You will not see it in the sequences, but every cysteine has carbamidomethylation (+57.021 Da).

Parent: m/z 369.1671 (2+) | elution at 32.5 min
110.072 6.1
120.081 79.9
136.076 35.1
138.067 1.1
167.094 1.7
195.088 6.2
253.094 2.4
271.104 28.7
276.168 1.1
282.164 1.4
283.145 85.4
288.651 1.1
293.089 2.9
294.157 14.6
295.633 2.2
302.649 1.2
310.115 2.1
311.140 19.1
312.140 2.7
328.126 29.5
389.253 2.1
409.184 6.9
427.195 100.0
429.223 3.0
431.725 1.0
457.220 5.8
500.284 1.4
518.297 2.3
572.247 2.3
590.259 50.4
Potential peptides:
* FYVGHD [0.99]
Elemental formula: C35H44N8O10
Mass error: +2.2 ppm
Bonds covered: 5 of 5
From protein: NADH dehydrogenase [ubiquinone] 1 alpha subcomplex subunit 6 (NDUFA6, P56556)
Protein's organism: Homo sapiens
Observed mass: 736.320 Da
Order taken from the database: none
Assigned peaks:
imm(H)	110.072
imm(F)	120.081
imm(Y)	136.076
internal GH-CO	167.094
internal GH	195.088
y2-H2O	253.094
y2	271.104
a2	283.145
internal VGH	294.157
y5^2	295.633
b5^2	302.649
y3-H2O	310.115
b2	311.140
y3	328.126
y4-H2O	409.184
y4	427.195
internal YVGH	457.220
y5-H2O	572.247
y5	590.259

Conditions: The sample originates from Homo sapiens. The spectra were recorded with HCD fragmentation.